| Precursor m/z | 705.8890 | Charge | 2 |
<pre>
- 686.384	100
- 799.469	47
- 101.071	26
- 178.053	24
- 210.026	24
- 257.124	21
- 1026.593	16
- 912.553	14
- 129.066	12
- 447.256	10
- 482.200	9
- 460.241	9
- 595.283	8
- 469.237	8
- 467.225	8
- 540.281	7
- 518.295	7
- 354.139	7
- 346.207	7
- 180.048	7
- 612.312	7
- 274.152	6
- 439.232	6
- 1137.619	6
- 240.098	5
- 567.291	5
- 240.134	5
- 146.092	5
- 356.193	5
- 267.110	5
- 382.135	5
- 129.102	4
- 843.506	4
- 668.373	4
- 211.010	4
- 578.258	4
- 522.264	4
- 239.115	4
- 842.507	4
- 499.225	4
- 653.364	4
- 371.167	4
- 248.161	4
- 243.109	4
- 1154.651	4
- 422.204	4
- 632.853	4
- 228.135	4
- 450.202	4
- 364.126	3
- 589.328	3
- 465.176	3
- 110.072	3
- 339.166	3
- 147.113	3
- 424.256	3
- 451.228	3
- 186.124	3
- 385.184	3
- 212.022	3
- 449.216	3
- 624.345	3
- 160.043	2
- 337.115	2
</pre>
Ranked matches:
* GAQQNIIPAATGAAK	99%
PTMs: none; Calculated monoisotopic mass: 1409.7627 Da; Precursor mass error: +0.5 ppm; Cleavages seen: 11 of 14; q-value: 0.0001; Measured neutral mass: 1409.763 Da; Stretches of unproven order: G1-A2, G12-A14
Assignments: 101.071 [a2], 129.066 [b2], 129.102 [y1-H2O], 147.113 [y1], 228.135 [int(NI)], 239.115 [b3-H2O], 240.098 [b3-NH3], 240.134 [int(PAA)], 243.109 [int(QN)], 257.124 [b3], 346.207 [y4], 356.193 [int(QNI)], 371.167 [int(QQN)], 385.184 [b4], 447.256 [y5], 482.200 [b5-NH3], 499.225 [b5], 518.295 [y6], 589.328 [y7], 595.283 [b6-NH3], 612.312 [b6], 632.853 [y13-H2O++], 668.373 [y8-H2O], 686.384 [y8], 799.469 [y9], 912.553 [y10], 1026.593 [y11], 1137.619 [y12-NH3], 1154.651 [y12]

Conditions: Proteins were subjected to digestion with trypsin. How were the spectra acquired? On Q Exactive, using HCD.